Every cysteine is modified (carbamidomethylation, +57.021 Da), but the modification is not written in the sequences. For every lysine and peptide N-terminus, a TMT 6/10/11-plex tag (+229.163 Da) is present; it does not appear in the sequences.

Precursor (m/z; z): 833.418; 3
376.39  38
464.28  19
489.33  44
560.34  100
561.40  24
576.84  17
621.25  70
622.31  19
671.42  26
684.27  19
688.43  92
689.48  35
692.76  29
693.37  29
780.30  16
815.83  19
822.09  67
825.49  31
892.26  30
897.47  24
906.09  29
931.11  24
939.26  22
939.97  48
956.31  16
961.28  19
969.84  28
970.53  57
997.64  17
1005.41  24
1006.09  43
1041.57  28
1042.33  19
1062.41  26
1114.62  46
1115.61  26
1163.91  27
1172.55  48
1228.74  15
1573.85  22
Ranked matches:
  YIDACFDNTQDTHQALK [0.99]
Chemical formula: C103[13C]8H170N26[15N]2O35S
Matched intensity: 57%
Labelled peaks: 560.34 is y3, 688.43 is y4, 621.25 is b3, 1114.62 is b7, 489.33 is y2, 376.39 is y1, 689.48 is y4 isotope, 825.49 is y5, 693.37 is y10++, 906.09 is b13++, 1041.57 is y7, 969.84 is b14++, 671.42 is y4-NH3, 1115.61 is b7 isotope, 1062.41 is b16++, 561.40 is y3 isotope, 1005.41 is b15++, 939.26 is y14++, 464.28 is y6++, 622.31 is b3 isotope

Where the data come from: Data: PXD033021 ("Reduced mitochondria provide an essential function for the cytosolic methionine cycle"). Species of origin: Paratrimastix pyriformis. Conditions of this sample: material: cells; tmt channels: differential centrifugation subcellular fractions (LOPIT). Proteins were proteolysed with trypsin. Mass spectrometer: Orbitrap Fusion. Fragmentation method: CID. Fragments were measured at unit resolution, so match them within 0.5 m/z.